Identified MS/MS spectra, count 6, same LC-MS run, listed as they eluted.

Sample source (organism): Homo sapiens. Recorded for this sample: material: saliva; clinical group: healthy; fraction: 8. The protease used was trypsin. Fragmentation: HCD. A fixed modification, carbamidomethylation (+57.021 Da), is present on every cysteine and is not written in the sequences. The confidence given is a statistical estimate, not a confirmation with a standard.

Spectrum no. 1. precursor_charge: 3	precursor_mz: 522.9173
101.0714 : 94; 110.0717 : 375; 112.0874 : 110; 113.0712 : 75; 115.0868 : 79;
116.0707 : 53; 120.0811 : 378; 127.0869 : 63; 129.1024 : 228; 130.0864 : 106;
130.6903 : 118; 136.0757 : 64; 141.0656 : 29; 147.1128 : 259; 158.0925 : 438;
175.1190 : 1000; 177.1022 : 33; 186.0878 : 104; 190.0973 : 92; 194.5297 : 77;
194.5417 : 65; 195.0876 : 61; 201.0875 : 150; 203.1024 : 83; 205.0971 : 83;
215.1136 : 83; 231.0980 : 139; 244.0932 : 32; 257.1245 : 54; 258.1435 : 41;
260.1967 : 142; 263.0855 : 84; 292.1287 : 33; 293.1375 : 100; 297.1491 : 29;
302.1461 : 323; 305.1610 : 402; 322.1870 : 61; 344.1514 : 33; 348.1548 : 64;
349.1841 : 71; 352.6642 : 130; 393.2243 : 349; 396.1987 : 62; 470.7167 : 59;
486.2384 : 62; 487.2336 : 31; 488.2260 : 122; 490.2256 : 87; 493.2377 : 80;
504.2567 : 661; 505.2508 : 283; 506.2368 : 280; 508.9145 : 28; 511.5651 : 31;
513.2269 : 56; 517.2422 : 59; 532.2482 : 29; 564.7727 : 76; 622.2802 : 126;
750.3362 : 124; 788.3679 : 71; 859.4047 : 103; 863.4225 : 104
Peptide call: HGSRHQ[Deamidated]LQSADSSR
Est. probability: 0.90
Calculated mass: 1565.7295 Da
Matched peaks: 175.1190 = y(1), 349.1841 = y(3), 622.2802 = y(6), 750.3362 = y(7), 863.4225 = y(8), 195.0876 = b(2), 352.6642 = b(6)++, 158.0925 = y(1)-NH3, 488.2260 = y(9)-NH3++, 344.1514 = b(6)-NH3++, 517.2422 = precursor-NH3+++, 101.0714 = Q immonium, 110.0717 = H immonium, 112.0874 = R-NH3 immonium

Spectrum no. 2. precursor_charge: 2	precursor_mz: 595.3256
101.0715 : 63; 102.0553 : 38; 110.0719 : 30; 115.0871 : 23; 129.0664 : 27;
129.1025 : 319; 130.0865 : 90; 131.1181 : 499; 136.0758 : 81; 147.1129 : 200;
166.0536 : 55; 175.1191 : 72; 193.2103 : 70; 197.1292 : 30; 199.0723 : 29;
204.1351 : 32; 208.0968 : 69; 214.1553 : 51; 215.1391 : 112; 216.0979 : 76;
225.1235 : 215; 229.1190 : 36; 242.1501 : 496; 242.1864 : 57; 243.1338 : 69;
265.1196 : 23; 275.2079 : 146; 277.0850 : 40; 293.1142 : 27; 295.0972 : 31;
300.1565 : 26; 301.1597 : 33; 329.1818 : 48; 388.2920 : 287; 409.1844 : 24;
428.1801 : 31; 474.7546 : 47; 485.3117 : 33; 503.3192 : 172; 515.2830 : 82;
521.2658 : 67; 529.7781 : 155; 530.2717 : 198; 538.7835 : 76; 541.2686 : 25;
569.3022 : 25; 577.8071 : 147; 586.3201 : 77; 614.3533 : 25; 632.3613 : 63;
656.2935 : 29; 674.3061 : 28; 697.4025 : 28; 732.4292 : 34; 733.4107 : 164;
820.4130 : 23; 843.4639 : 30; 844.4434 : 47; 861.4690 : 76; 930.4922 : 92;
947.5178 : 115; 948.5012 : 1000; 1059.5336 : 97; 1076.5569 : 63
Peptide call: LQSQTEN[Deamidated]LKK
Est. probability: 0.99
Calculated mass: 1188.6350 Da
Matched peaks: 147.1129 = y(1), 275.2079 = y(2), 388.2920 = y(3), 503.3192 = y(4), 632.3613 = y(5), 733.4107 = y(6), 861.4690 = y(7), 948.5012 = y(8), 474.7546 = y(8)++, 1076.5569 = y(9), 538.7835 = y(9)++, 242.1501 = b(2), 329.1818 = b(3), 129.1025 = y(1)-H2O, 130.0865 = y(1)-NH3, 485.3117 = y(4)-H2O, 614.3533 = y(5)-H2O, 843.4639 = y(7)-H2O, 844.4434 = y(7)-NH3, 930.4922 = y(8)-H2O, 1059.5336 = y(9)-NH3, 529.7781 = y(9)-H2O++, 530.2717 = y(9)-NH3++, 225.1235 = b(2)-NH3, 214.1553 = a(2), 586.3201 = precursor-H2O++, 216.0979 = int(QS), 229.1190 = int(N[Deamidated]L), 242.1864 = int(LK), 101.0715 = Q immonium, 102.0553 = E immonium

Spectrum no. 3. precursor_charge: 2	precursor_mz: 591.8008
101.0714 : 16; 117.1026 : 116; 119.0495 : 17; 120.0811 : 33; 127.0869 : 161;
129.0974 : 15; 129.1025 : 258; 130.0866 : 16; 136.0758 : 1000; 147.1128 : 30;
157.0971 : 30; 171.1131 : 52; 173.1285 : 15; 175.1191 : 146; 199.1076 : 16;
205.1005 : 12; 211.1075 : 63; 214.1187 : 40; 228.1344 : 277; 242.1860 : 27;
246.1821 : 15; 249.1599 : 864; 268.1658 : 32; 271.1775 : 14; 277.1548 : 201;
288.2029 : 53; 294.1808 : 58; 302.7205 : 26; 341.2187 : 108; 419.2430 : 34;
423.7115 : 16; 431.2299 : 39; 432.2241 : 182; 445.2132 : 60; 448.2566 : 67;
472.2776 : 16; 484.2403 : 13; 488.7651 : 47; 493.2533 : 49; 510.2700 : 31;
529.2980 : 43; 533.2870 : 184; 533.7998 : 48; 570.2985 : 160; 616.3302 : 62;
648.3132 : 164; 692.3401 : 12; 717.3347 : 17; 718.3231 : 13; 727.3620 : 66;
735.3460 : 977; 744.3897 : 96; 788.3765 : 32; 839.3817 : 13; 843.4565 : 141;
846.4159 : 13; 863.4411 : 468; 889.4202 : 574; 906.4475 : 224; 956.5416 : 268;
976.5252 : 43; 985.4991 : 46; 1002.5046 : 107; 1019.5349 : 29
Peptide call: [Carbamyl]-YLKSDNMIR
Est. probability: 0.99
Calculated mass: 1181.5863 Da
Matched peaks: 175.1191 = y(1), 288.2029 = y(2), 419.2430 = y(3), 533.2870 = y(4), 648.3132 = y(5), 735.3460 = y(6), 863.4411 = y(7), 432.2241 = y(7)++, 976.5252 = y(8), 488.7651 = y(8)++, 448.2566 = b(3), 271.1775 = y(2)-NH3, 717.3347 = y(6)-H2O, 718.3231 = y(6)-NH3, 846.4159 = y(7)-NH3, 423.7115 = y(7)-NH3++, 431.2299 = b(3)-NH3, 242.1860 = int(LK), 136.0758 = Y immonium

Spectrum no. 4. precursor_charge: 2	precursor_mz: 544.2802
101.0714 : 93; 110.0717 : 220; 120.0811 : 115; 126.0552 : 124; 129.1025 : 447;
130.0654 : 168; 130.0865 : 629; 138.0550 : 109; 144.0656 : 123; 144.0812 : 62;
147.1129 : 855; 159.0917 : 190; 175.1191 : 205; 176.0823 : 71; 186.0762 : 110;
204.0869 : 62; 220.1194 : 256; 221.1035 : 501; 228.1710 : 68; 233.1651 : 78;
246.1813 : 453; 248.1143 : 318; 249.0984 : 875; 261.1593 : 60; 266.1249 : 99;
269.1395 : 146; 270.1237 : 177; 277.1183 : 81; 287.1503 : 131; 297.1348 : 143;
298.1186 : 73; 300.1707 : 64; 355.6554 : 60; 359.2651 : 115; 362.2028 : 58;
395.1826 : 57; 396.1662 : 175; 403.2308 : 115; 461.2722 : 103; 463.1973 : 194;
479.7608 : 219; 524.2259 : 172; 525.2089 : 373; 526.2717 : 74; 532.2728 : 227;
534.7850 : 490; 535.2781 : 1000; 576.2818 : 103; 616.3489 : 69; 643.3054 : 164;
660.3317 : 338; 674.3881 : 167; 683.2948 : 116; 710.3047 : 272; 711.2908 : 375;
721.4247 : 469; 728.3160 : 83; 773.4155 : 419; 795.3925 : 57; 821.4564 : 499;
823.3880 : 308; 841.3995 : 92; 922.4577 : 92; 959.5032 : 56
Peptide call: QHFEWLVK isolated at M+1
Est. probability: 0.90
Calculated mass: 1085.5658 Da
Matched peaks: 147.1129 = y(1), 246.1813 = y(2), 359.2651 = y(3), 674.3881 = y(5), 821.4564 = y(6), 479.7608 = y(7)++, 266.1249 = b(2), 728.3160 = b(5), 841.3995 = b(6), 129.1025 = y(1)-H2O, 130.0865 = y(1)-NH3, 228.1710 = y(2)-H2O, 248.1143 = b(2)-H2O, 249.0984 = b(2)-NH3, 395.1826 = b(3)-H2O, 396.1662 = b(3)-NH3, 524.2259 = b(4)-H2O, 525.2089 = b(4)-NH3, 710.3047 = b(5)-H2O, 711.2908 = b(5)-NH3, 355.6554 = b(5)-H2O++, 823.3880 = b(6)-H2O, 922.4577 = b(7)-H2O, 101.0714 = a(1), 534.7850 = precursor-H2O++, 535.2781 = precursor-NH3++, 277.1183 = int(FE), 300.1707 = int(WL), 463.1973 = int(FEW), 576.2818 = int(FEWL), 110.0717 = H immonium, 120.0811 = F immonium, 159.0917 = W immonium

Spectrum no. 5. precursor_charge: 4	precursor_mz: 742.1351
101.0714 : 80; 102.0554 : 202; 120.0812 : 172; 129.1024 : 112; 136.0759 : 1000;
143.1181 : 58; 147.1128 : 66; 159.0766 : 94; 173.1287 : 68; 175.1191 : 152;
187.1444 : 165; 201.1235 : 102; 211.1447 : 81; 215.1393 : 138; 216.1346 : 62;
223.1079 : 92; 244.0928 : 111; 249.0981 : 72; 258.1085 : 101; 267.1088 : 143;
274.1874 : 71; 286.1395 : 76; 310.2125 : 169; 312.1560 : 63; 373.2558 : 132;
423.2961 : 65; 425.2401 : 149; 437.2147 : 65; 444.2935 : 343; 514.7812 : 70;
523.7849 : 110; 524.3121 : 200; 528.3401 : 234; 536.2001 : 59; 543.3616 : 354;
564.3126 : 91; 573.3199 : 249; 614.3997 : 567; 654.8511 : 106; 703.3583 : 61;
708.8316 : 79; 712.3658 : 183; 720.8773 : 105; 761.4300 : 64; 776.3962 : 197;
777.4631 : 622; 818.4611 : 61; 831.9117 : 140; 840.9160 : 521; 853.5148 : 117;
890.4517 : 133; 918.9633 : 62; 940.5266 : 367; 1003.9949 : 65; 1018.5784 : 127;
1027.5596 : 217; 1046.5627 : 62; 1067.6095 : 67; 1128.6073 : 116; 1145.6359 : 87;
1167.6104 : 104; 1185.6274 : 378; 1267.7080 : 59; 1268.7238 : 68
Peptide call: EHGLKPVVGEVYDQEVGTSYYAVAVVR isolated at M+1
Est. probability: 0.90
Calculated mass: 2963.5029 Da
Matched peaks: 175.1191 = y(1), 274.1874 = y(2), 373.2558 = y(3), 444.2935 = y(4), 543.3616 = y(5), 614.3997 = y(6), 777.4631 = y(7), 940.5266 = y(8), 1027.5596 = y(9), 1128.6073 = y(10), 1185.6274 = y(11), 267.1088 = b(2), 437.2147 = b(4), 761.4300 = b(7), 1046.5627 = b(10), 523.7849 = b(10)++, 1145.6359 = b(11), 573.3199 = b(11)++, 654.8511 = b(12)++, 712.3658 = b(13)++, 776.3962 = b(14)++, 840.9160 = b(15)++, 890.4517 = b(16)++, 918.9633 = b(17)++, 1167.6104 = y(11)-H2O, 249.0981 = b(2)-H2O, 514.7812 = b(10)-H2O++, 564.3126 = b(11)-H2O++, 703.3583 = b(13)-H2O++, 831.9117 = b(15)-H2O++, 1003.9949 = b(19)-H2O++, 102.0554 = a(1), 159.0766 = int(GT), 244.0928 = int(DQ), 258.1085 = int(QE), 286.1395 = int(VGE), 536.2001 = int(YDQE), 101.0714 = Q immonium, 136.0759 = Y immonium

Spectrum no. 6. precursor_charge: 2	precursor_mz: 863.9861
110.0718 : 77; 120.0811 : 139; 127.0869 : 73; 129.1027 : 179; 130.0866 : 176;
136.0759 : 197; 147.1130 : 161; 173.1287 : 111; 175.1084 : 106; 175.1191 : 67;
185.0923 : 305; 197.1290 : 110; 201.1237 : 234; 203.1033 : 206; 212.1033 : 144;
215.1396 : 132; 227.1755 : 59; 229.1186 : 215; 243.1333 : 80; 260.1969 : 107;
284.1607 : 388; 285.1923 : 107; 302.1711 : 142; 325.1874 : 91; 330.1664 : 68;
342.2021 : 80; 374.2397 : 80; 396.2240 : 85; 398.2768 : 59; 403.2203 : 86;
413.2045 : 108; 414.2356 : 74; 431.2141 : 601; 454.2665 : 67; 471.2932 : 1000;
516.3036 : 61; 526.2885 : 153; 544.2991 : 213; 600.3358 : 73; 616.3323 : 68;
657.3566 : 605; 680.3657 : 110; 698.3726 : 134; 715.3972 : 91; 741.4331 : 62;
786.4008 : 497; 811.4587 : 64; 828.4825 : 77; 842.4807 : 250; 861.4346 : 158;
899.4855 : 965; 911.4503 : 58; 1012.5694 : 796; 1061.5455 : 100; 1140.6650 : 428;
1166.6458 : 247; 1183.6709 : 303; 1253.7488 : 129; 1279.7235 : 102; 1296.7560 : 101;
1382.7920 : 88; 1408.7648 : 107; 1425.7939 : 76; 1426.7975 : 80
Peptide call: TTVEIK[Carbamyl]IIEGEPNLK
Est. probability: 0.99
Calculated mass: 1725.9513 Da
Matched peaks: 147.1130 = y(1), 260.1969 = y(2), 374.2397 = y(3), 471.2932 = y(4), 600.3358 = y(5), 657.3566 = y(6), 786.4008 = y(7), 899.4855 = y(8), 1012.5694 = y(9), 1183.6709 = y(10), 1296.7560 = y(11), 1425.7939 = y(12), 203.1033 = b(2), 302.1711 = b(3), 431.2141 = b(4), 544.2991 = b(5), 715.3972 = b(6), 828.4825 = b(7), 129.1027 = y(1)-H2O, 130.0866 = y(1)-NH3, 454.2665 = y(4)-NH3, 1166.6458 = y(10)-NH3, 1279.7235 = y(11)-NH3, 1408.7648 = y(12)-NH3, 185.0923 = b(2)-H2O, 284.1607 = b(3)-H2O, 413.2045 = b(4)-H2O, 526.2885 = b(5)-H2O, 698.3726 = b(6)-NH3, 811.4587 = b(7)-NH3, 175.1084 = a(2), 403.2203 = a(4), 516.3036 = a(5), 173.1287 = int(TV-CO), 201.1237 = int(TV), 212.1033 = int(PN), 215.1396 = int(EI-CO), 227.1755 = int(II), 229.1186 = int(VE), 243.1333 = int(EI), 285.1923 = int(IK[Carbamyl]), 325.1874 = int(PNL), 330.1664 = int(TVE), 342.2021 = int(VEI), 396.2240 = int(EIK[Carbamyl]-H2O), 398.2768 = int(IK[Carbamyl]I), 414.2356 = int(EIK[Carbamyl]), 1426.7975 = y(12) M+1